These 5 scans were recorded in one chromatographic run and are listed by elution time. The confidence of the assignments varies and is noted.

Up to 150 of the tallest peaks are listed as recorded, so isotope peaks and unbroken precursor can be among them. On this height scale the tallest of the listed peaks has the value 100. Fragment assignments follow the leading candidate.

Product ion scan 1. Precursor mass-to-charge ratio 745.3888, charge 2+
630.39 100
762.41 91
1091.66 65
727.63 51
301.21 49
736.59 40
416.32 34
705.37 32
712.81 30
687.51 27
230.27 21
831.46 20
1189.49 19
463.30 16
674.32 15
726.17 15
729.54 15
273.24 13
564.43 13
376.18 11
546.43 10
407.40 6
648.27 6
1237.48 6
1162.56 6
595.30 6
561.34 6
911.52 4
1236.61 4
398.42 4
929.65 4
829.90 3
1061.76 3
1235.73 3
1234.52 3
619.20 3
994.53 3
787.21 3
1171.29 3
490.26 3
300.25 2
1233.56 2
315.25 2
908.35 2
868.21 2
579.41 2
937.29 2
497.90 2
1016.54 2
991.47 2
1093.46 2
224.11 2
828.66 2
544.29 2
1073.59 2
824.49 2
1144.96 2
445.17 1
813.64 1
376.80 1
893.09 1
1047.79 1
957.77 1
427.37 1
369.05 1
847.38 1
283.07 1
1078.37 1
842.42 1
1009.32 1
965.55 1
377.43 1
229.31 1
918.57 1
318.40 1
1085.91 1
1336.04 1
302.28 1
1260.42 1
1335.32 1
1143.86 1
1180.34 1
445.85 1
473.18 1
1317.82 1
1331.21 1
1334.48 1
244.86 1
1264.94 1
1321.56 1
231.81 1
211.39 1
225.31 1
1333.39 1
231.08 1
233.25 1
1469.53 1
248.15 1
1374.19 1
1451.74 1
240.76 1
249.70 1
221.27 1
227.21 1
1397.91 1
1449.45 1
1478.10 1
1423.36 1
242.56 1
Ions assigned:
* 376.18 = y1
* 463.30 = y2
* 564.43 = y3
* 762.41 = y5
* 1189.49 = y8
* 595.30 = y8^2+
* 301.21 = b1
* 398.42 = b2
* 561.34 = b3
* 648.27 = y4-NH3
* 831.46 = y6-H3PO4
* 911.52 = y6-H2O
* 416.32 = y6-H3PO4^2+
* 994.53 = y7-H3PO4
* 1091.66 = y8-H3PO4
* 630.39 = b4-H3PO4
* 908.35 = b6-H2O
* 1016.54 = b8-H3PO4
* 273.24 = a1
* 546.43 = y8-H3PO4^2+ or y3-H2O
* 736.59 = prec-H2O^2+
What it could be:
1) [+229.1629]-APYS[+79.9663]PTTSK[+229.1629] - highly likely
2) [+229.1629]-APYSPT[+79.9663]TSK[+229.1629] - less likely
Too few site-determining ions to place the modification firmly.
Precursor error: -0.0 ppm | Measured neutral mass: 1488.763 Da | Residues whose order the peaks leave open: P5-T6

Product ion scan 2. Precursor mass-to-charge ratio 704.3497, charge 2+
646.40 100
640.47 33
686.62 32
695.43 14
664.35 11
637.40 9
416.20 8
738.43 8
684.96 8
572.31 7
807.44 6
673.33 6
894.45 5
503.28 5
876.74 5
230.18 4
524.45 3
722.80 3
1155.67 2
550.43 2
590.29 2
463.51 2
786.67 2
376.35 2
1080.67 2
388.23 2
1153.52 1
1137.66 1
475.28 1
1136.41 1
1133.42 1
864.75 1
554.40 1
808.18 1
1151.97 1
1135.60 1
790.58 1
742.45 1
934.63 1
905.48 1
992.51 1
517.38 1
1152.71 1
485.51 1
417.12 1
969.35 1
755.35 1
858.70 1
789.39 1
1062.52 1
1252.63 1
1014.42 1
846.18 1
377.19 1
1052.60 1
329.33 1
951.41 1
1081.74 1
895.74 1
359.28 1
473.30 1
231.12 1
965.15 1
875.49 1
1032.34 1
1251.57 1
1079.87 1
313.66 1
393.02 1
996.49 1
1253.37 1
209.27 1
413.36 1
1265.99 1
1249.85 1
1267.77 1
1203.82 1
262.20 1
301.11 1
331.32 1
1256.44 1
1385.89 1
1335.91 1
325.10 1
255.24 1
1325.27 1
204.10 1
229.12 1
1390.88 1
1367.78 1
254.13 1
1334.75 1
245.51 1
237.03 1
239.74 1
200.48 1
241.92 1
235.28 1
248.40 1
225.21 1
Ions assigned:
* 463.51 = y2
* 550.43 = y3
* 637.40 = y4
* 738.43 = y5
* 416.20 = b1
* 503.28 = b2
* 807.44 = y6-H3PO4
* 894.45 = y7-H3PO4
* 572.31 = b3-H3PO4
* 673.33 = b4-H3PO4
* 695.43 = prec-H2O^2+
* 417.12 = b1 isotope
What it could be:
1) [+229.1629]-WSS[+79.9663]TSSSK[+229.1629] - more likely than not
2) [+229.1629]-WSST[+79.9663]SSSK[+229.1629] - less likely
Too few site-determining ions to place the modification firmly.
Measured neutral mass: 1406.685 Da

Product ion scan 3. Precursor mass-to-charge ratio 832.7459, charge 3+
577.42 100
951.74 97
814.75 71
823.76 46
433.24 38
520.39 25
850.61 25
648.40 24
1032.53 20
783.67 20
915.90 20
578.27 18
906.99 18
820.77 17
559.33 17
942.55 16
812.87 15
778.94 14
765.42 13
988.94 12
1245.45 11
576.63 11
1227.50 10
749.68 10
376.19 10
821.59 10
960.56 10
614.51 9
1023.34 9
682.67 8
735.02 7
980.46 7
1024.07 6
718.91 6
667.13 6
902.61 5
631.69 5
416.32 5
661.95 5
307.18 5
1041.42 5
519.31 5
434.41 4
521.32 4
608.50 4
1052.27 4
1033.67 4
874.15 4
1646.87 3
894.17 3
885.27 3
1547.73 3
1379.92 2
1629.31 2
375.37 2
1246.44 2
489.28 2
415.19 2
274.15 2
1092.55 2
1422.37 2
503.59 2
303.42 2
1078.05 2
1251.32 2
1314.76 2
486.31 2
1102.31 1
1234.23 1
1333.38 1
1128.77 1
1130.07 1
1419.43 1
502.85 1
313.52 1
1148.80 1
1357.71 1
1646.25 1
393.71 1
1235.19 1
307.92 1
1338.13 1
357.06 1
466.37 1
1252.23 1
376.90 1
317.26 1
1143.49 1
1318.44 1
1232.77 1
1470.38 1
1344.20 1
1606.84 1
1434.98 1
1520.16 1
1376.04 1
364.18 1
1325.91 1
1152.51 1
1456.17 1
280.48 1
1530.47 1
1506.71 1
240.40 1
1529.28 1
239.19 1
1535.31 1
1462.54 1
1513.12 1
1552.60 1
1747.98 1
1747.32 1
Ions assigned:
* 376.19 = y1
* 433.24 = y2
* 520.39 = y3
* 577.42 = y4
* 648.40 = y5
* 749.68 = y6
* 375.37 = y6^2+
* 850.61 = y7
* 885.27 = b6
* 1245.45 = b10
* 1547.73 = b13
* 1646.87 = b14
* 823.76 = b14^2+
* 960.56 = b17^2+
* 559.33 = y4-H2O
* 1227.50 = b10-H2O
* 614.51 = b10-H2O^2+
* 765.42 = b13-H2O^2+
* 814.75 = b14-H2O^2+
* 915.90 = b16-H2O^2+
* 951.74 = b17-H2O^2+
* 1052.27 = b20-H2O^2+
* 434.41 = y2 isotope
* 521.32 = y3 isotope
* 578.27 = y4 isotope
* 1246.44 = b10 isotope
What it could be:
1) [+229.1629]-SVSS[+79.9663]QSSSSVSSQVTTAGSGK[+229.1629] - about even
2) [+229.1629]-SVSSQS[+79.9663]SSSVSSQVTTAGSGK[+229.1629] - less likely
3) [+229.1629]-SVS[+79.9663]SQSSSSVSSQVTTAGSGK[+229.1629] - less likely
4) [+229.1629]-SVSSQSSS[+79.9663]SVSSQVTTAGSGK[+229.1629] - less likely
Too few site-determining ions to place the modification firmly.
Measured neutral mass: 2495.216 Da

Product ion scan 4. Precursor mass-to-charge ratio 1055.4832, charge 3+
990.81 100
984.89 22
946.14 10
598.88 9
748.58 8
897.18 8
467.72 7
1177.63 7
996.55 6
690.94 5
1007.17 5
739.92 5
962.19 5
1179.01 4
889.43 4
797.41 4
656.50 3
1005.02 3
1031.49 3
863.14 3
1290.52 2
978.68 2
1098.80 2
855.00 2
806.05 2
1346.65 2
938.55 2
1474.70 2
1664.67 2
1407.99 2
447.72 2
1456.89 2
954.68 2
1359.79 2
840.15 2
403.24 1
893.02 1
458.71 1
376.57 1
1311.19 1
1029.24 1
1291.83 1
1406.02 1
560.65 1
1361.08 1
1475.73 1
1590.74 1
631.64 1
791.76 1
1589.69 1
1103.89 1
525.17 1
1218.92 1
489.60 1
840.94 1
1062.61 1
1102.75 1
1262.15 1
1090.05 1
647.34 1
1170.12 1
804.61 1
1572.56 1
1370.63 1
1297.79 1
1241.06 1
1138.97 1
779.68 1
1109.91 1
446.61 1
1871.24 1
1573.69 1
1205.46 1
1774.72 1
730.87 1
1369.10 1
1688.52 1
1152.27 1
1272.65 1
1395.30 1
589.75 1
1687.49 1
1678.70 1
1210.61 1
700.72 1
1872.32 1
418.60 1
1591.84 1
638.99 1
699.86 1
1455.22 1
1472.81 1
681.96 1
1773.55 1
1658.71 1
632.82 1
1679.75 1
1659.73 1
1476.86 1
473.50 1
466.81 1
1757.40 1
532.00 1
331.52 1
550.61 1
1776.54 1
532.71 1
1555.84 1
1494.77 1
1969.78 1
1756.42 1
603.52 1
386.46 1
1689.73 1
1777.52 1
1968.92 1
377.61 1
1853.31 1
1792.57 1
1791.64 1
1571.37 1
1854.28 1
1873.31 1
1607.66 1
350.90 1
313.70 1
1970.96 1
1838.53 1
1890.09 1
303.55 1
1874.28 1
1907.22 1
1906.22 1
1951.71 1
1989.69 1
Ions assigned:
* 467.72 = y4^2+
* 1290.52 = b11
* 1031.49 = y5-NH3
* 863.14 = y18-H2O^3+
What it could be:
1) [+229.1629]-TSAAAC[+57.0215]AVTDLS[+79.9663]DDS[+79.9663]DFDEK[+229.1629]AK[+229.1629] - more likely than not
2) [+229.1629]-TSAAAC[+57.0215]AVT[+79.9663]DLSDDS[+79.9663]DFDEK[+229.1629]AK[+229.1629] - less likely
Too few site-determining ions to place the modification firmly.
Measured neutral mass: 3163.428 Da

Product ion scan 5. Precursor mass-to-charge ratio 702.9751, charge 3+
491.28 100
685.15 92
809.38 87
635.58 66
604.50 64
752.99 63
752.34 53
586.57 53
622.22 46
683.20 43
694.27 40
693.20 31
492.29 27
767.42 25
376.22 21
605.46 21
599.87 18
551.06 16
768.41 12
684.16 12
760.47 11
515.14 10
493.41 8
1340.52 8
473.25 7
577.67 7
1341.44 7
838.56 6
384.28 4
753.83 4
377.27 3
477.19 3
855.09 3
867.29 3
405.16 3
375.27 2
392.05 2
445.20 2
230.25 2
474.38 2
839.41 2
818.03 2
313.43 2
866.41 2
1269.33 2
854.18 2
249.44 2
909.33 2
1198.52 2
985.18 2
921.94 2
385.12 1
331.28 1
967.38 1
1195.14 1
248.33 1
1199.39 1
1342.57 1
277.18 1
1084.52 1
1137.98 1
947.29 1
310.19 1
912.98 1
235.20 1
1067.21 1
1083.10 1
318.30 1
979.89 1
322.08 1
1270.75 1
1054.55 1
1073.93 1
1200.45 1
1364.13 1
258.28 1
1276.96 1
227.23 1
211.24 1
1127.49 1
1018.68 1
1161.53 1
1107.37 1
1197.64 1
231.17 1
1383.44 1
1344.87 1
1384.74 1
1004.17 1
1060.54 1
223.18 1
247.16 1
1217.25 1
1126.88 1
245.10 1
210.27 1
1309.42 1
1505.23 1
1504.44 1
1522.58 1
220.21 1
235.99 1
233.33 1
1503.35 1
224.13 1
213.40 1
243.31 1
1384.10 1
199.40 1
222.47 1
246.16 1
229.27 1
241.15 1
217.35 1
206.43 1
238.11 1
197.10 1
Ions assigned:
* 376.22 = y1
* 491.28 = y2
* 604.50 = y3
* 767.42 = y4
* 384.28 = y4^2+
* 838.56 = y5
* 599.87 = b8^2+
* 635.58 = b9^2+
* 1340.52 = b10
* 752.34 = b11^2+
* 473.25 = y2-H2O
* 551.06 = b8-H3PO4^2+
* 586.57 = b9-H3PO4^2+
* 622.22 = b10-H3PO4^2+
* 377.27 = y1 isotope
* 474.38 = y2-H2O isotope
* 492.29 = y2 isotope
* 605.46 = y3 isotope
* 768.41 = y4 isotope
* 839.41 = y5 isotope
* 1341.44 = b10 isotope
What it could be:
1) [+229.1629]-TSS[+79.9663]EAS[+79.9663]MDAAYLDK[+229.1629] - about even
2) [+229.1629]-TS[+79.9663]SEAS[+79.9663]MDAAYLDK[+229.1629] - about even
3) [+229.1629]-TS[+79.9663]S[+79.9663]EASMDAAYLDK[+229.1629] - less likely
Too few site-determining ions to place the modification firmly.
Measured neutral mass: 2105.903 Da

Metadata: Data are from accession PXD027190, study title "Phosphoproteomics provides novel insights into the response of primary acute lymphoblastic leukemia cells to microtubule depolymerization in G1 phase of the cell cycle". The sample comes from Homo sapiens. RIPA lysis, FASP trypsin/LysC digestion, TMT10-plex labelling, TiO2 and Fe-NTA phosphopeptide enrichment, basic pH RP fractionation into 18 super-fractions, nanoLC C18, Orbitrap Fusion Lumos SPS-MS3. Recorded for this sample: strain: ALL-5 primary acute lymphoblastic leukemia cells; material: cells (G1 phase, elutriated); health: acute lymphoblastic leukemia; medium: Iscove's Modified Dulbecco's Medium with supplements; extract: phosphopeptide enriched (TiO2 and Fe-NTA). Proteolysis was carried out with trypsin. Acquisition was done on Orbitrap Fusion Lumos. Fragment tolerance: 0.5 m/z.